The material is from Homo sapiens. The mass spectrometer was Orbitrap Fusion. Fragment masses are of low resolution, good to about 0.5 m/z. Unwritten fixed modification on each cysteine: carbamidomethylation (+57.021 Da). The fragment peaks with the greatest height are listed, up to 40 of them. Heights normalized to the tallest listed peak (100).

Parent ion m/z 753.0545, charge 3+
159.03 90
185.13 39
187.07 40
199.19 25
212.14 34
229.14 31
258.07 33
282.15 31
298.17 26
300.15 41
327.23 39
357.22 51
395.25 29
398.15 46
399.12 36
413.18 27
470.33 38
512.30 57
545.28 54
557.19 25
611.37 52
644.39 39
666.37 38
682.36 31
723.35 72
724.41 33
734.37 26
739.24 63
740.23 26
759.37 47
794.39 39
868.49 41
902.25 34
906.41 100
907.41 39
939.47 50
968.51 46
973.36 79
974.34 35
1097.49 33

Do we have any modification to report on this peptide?
Yes, this peptide carries a heavy SILAC label on K22.

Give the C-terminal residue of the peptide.
Lysine (K)

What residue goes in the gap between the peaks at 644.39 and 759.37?
Subtraction gives 114.98, which matches the residue mass of aspartate (D) (115.03).

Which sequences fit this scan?
DPSLVVAGEALDALFDVFADGK(+8)
Estimated confidence: confident, 99%
Competing matches: nothing close

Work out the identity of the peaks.
  185.13 a2
  212.14 y2
  282.15 b3-18
  300.15 b3
  327.23 y3
  395.25 b4-18
  398.15 y4
  413.18 b4
  512.30 b5
  545.28 y5
  611.37 b6
  644.39 y6
  682.36 b7
  759.37 y7
  868.49 b9
  906.41 y8
  907.41 y8 13C
  939.47 b10